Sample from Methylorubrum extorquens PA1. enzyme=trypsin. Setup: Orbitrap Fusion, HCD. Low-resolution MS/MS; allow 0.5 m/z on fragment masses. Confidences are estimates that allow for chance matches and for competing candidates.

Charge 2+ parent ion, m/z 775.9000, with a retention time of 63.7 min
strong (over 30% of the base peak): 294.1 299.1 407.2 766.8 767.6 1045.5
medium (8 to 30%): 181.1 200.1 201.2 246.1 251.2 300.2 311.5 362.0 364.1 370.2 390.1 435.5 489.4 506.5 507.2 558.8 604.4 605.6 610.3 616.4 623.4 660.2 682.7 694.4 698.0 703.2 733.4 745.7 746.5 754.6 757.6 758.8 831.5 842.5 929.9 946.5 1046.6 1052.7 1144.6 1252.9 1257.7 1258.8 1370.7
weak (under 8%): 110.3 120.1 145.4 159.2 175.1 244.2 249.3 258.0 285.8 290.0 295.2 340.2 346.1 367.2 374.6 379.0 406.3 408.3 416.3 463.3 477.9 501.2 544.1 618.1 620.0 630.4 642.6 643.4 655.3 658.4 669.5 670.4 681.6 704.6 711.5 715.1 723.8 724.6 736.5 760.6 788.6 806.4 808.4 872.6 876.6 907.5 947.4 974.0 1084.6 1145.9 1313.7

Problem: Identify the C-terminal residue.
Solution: Arginine, i.e. R.

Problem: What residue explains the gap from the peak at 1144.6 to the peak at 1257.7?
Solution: Difference 113.1, in line with leucine or isoleucine (L/I) (residue mass 113.1).

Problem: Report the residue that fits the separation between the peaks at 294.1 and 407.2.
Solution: Measured gap 113.1 versus residue mass 113.1: a match to leucine or isoleucine (L/I).

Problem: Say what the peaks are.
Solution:
y1	175.1
y5	604.4
y7	831.5
y8	946.5
y9	1045.5
y10	1144.6
y11	1257.7
y12	1370.7
b1	181.1
b2	294.1
b3	407.2
b4	506.5
precursor-18^2	766.8
b3 isotope	408.3
y8 isotope	947.4
y9 isotope	1046.6

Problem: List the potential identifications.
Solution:
1) (carb)-HLLVVDQVENDAR: 90%

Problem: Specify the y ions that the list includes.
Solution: y1, y5, y7, y8, y9, y10, y11 and y12.

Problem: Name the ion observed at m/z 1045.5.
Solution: At m/z 1045.5: y9, corresponding to the last 9 residues (VDQVENDAR), charge 1+.